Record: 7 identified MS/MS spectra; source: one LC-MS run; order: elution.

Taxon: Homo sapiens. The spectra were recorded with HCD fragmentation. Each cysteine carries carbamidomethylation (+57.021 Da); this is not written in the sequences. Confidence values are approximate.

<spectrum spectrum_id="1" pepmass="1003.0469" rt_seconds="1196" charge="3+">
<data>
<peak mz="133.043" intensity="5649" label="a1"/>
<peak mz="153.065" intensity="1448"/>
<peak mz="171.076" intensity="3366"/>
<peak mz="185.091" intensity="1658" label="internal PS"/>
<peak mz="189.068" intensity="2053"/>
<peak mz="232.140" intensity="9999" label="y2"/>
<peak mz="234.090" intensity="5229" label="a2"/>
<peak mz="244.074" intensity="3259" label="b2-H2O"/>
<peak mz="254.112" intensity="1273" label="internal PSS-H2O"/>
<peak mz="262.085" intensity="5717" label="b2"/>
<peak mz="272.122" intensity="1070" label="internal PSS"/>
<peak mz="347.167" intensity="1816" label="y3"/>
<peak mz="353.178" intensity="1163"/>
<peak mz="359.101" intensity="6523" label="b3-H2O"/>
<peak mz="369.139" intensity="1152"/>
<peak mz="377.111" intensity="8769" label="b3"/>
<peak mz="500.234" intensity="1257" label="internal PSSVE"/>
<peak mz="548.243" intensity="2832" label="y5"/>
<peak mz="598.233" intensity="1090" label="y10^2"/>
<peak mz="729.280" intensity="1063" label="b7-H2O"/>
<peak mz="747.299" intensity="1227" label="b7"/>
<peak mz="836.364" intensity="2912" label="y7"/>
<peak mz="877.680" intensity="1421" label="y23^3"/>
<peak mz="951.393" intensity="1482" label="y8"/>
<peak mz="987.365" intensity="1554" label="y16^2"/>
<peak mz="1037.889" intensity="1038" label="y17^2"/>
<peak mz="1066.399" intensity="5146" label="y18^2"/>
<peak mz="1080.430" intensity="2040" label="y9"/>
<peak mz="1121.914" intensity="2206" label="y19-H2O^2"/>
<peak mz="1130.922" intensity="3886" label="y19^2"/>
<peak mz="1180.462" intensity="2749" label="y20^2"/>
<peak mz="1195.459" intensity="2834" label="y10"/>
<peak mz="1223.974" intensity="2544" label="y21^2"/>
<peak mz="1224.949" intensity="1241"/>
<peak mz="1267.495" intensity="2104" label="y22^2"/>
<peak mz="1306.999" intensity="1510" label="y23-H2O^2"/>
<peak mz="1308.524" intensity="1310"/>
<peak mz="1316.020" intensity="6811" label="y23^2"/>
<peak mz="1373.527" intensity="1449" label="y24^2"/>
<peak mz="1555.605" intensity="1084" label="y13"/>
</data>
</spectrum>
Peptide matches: {"CTDPSSVEGTCEECSIDEDCKSNN(+0.98)GR": "99%"}

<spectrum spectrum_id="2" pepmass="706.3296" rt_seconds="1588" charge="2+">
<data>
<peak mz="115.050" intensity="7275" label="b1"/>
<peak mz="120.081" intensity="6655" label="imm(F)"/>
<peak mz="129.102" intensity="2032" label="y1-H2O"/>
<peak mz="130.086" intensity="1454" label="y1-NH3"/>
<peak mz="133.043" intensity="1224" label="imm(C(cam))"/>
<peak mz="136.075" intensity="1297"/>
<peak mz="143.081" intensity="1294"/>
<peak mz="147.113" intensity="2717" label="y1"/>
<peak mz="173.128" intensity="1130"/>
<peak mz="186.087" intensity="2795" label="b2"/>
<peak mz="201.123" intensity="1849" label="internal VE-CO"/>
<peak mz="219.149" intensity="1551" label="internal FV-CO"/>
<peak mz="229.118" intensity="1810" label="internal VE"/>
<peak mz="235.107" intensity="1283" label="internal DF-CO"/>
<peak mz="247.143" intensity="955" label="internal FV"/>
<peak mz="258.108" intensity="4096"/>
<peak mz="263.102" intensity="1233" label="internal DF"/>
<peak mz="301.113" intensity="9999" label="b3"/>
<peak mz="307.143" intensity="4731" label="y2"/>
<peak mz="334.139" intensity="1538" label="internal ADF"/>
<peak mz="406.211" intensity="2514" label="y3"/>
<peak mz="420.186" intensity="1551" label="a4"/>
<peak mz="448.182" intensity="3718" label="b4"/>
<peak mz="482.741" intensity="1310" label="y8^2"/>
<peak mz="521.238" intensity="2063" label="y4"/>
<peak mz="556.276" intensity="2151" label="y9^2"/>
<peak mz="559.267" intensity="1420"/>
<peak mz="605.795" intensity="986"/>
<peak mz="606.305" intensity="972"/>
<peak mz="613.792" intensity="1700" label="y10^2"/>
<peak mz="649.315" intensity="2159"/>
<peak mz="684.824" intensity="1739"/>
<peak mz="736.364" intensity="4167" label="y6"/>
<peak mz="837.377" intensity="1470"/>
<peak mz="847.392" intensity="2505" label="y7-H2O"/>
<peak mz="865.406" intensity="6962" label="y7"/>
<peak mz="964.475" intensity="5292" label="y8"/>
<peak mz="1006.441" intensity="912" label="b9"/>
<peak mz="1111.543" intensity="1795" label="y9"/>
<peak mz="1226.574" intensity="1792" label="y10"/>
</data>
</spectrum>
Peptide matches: {"(+43.01)-AADFVESKDVCK": "99%"}

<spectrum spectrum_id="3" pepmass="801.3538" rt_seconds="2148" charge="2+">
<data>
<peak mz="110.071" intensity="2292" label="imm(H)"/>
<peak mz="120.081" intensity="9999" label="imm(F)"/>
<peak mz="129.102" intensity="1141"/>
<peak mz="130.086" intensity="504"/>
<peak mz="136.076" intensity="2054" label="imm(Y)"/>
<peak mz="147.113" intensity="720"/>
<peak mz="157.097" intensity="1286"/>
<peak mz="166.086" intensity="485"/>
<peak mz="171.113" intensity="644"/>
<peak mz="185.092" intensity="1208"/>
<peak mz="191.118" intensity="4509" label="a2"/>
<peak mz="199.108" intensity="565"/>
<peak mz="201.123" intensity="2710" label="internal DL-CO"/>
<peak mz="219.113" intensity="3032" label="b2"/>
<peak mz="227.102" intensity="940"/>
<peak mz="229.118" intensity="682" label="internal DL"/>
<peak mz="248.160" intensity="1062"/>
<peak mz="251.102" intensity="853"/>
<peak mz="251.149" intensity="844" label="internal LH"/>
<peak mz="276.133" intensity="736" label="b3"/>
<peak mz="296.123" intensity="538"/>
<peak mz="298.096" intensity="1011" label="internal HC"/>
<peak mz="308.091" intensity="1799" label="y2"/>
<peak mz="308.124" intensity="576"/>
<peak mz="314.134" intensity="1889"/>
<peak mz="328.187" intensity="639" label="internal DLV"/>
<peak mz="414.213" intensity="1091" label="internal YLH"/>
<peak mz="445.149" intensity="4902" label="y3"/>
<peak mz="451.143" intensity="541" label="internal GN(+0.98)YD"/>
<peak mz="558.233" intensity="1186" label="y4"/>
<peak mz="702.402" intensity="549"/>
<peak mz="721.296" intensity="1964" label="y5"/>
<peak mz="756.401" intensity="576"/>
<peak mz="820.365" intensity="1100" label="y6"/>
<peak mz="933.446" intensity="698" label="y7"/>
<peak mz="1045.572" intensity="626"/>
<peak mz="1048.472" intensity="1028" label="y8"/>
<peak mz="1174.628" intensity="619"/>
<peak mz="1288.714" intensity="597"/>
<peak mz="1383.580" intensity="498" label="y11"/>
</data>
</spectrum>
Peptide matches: {"FAGN(+0.98)YDLVYLHCE": "98%"}

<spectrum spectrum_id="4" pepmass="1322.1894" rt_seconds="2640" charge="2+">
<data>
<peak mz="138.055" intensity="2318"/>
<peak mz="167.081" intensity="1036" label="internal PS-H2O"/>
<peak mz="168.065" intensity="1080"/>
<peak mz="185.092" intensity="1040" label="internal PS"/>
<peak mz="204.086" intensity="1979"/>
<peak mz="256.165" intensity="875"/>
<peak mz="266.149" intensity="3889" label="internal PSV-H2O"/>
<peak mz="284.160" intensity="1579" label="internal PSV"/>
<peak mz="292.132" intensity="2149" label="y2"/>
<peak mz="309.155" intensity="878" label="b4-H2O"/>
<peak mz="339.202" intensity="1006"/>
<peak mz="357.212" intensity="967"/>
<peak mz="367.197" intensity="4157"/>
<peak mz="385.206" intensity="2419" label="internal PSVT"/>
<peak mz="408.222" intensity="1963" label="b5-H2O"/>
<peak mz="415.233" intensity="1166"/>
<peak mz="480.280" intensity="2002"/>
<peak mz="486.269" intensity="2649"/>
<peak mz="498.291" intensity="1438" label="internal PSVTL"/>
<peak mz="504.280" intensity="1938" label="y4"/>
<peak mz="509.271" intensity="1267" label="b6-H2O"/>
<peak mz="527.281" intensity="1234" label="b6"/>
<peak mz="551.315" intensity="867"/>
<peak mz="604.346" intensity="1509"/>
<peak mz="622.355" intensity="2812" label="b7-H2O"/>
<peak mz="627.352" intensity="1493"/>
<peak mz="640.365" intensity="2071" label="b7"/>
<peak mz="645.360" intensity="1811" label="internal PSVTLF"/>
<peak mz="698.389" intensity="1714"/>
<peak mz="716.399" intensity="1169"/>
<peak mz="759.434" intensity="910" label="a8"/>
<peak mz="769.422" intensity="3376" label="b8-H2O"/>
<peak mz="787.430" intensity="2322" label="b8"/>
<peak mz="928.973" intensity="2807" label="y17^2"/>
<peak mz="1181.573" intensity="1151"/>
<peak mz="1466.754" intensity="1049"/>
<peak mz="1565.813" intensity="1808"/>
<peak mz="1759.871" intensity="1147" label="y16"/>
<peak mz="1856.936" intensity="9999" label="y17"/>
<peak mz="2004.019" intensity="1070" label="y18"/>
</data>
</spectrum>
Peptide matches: {"AAPSVTLFPPSSEELQANKATLVCL": "90%"}

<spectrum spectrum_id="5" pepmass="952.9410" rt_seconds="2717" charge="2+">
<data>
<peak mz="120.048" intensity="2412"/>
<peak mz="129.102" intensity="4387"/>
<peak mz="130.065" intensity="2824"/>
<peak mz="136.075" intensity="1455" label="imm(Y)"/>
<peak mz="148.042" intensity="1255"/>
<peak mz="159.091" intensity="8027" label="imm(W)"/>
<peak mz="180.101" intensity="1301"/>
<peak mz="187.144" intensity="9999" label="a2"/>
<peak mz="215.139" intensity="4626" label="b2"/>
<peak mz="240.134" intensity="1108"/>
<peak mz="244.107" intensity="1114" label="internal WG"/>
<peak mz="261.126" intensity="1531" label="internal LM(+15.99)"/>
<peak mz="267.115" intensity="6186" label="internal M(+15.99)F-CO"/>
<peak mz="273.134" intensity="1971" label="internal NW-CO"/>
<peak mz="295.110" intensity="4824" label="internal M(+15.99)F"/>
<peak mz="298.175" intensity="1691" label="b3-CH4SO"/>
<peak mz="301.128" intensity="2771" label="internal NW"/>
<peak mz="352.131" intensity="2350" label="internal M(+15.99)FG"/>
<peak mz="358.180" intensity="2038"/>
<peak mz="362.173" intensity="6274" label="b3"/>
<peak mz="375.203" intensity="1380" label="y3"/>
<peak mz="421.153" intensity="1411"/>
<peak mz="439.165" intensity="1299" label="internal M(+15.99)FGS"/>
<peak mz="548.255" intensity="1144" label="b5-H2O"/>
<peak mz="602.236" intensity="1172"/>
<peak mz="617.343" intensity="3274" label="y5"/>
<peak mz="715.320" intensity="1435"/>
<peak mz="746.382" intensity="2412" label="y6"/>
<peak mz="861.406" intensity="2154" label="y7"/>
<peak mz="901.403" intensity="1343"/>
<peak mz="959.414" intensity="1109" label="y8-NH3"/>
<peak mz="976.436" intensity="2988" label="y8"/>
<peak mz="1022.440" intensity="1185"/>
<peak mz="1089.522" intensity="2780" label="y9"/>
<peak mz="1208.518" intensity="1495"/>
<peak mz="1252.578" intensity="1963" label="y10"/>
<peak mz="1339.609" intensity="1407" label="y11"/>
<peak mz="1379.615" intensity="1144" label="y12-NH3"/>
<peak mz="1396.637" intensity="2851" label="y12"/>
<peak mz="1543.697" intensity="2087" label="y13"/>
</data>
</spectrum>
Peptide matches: {"TLM(+15.99)FGSYLDDEKNWGL": "99%"}

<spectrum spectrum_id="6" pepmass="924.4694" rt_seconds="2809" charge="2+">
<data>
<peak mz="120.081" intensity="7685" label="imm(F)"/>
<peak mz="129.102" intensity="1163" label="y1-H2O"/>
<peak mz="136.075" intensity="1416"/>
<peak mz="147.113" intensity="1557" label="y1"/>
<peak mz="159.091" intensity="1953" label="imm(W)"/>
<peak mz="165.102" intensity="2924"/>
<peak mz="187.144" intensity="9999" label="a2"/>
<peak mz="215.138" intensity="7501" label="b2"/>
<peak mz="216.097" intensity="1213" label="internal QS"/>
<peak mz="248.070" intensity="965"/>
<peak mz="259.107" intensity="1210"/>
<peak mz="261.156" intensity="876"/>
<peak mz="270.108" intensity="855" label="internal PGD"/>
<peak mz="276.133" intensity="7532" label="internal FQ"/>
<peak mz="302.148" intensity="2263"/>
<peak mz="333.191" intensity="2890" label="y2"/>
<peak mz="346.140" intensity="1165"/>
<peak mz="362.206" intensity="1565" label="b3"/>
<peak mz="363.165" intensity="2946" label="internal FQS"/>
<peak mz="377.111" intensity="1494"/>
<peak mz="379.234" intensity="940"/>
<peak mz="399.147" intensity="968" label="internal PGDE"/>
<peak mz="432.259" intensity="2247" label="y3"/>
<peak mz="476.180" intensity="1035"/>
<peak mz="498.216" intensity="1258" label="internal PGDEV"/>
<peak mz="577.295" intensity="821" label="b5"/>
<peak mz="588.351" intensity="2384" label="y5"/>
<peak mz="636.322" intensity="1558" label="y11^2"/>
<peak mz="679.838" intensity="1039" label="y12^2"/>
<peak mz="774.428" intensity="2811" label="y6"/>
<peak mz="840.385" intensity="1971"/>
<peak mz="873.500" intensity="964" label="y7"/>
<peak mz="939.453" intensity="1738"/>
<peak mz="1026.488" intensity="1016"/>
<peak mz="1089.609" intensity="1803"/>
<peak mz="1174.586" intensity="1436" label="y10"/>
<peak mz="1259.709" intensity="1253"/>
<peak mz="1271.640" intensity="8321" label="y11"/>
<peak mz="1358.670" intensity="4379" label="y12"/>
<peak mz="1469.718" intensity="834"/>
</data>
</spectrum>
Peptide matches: {"TIFQSPGDEVWGVVWK": "99%"}

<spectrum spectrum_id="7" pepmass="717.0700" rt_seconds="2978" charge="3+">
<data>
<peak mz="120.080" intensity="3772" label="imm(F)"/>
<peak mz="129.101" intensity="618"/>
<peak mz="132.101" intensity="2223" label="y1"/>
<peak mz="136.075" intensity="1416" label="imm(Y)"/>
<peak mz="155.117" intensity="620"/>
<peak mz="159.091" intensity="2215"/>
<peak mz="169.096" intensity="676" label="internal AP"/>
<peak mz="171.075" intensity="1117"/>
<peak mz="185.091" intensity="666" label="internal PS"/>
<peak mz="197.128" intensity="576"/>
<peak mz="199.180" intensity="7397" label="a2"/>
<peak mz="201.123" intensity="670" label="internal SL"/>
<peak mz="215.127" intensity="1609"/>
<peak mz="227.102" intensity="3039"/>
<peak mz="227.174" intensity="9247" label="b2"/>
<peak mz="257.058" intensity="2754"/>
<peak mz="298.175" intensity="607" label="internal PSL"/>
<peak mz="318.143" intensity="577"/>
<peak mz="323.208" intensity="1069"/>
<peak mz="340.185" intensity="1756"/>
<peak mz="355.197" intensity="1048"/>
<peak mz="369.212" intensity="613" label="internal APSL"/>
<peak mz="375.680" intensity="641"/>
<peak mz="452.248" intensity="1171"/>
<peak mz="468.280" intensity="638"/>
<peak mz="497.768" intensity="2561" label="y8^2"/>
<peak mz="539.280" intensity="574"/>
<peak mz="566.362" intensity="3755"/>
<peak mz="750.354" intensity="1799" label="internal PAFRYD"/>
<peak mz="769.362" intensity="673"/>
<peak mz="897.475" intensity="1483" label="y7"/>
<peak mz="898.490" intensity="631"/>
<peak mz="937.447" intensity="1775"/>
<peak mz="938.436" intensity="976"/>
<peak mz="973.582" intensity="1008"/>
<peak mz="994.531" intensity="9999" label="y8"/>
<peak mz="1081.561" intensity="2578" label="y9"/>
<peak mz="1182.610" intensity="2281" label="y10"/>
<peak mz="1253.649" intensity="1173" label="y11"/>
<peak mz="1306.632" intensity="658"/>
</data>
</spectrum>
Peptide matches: {"LLLTSAPSLATSPAFRYDLL": "90%"}